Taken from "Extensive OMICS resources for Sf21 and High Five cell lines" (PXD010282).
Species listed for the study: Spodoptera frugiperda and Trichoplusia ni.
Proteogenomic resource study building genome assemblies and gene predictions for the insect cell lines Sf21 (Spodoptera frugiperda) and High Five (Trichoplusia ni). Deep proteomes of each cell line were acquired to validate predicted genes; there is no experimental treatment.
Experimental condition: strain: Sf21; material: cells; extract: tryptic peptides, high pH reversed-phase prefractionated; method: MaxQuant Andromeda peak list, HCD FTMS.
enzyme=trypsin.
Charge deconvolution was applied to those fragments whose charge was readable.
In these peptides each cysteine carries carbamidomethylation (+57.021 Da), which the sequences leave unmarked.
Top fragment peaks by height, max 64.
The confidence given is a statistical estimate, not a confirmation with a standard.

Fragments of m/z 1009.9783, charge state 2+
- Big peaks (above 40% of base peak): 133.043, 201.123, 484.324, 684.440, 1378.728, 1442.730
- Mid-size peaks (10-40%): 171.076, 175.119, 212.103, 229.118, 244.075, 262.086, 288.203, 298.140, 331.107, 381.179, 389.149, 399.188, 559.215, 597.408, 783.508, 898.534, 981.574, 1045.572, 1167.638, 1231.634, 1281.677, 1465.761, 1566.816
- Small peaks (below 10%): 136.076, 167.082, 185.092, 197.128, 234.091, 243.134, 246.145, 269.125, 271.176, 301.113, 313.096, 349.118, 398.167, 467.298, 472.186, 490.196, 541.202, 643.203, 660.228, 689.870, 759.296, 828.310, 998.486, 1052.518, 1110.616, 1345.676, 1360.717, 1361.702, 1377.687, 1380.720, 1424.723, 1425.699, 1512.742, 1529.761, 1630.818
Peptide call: DICTSPNGEM(ox)DVSLPVLR
Probability: 0.99
Mods: oxidation on M10
Calculated monoisotopic mass: 2017.9449 Da
Mass error: -1.4 ppm
Intensity explained: 87%
Bonds covered: 14 of 17
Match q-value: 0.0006
Order not fixed by the main ion series: D1-I2, G8-E9, P15-V16
Assigned peaks: imm(C(cam)) (133.043), internal-SP-H2O (167.082), y1 (175.119), internal-SP (185.092), internal-PV (197.128), a2 (201.123), internal-PN (212.103), b2 (229.118), internal-CT-CO (234.091), internal-CT-H2O (244.075), internal-CT (262.086), internal-PNG (269.125), y2-NH3 (271.176), y2 (288.203), internal-NGE (301.113), internal-CTS-H2O (331.107), internal-CTS (349.118), b3 (389.149), internal-PNGE (398.167), y4-NH3 (467.298), b4-H2O (472.186), y4 (484.324), b4 (490.196), b5-H2O (559.215), y5 (597.408), internal-PNGEM(ox)D (660.228), y6 (684.440), y7 (783.508), y8 (898.534), y9-CH4SO (981.574), y9 (1045.572), y10-CH4SO (1110.616), y11-CH4SO (1167.638), y11 (1231.634), y12-CH4SO (1281.677), y12 (1345.676), y13-CH4SO (1378.728), y13-H2O (1424.723), y13-NH3 (1425.699), y13 (1442.730), y14-CH4SO (1465.761), y14-NH3 (1512.742), y14 (1529.761), y15-CH4SO (1566.816), y15 (1630.818)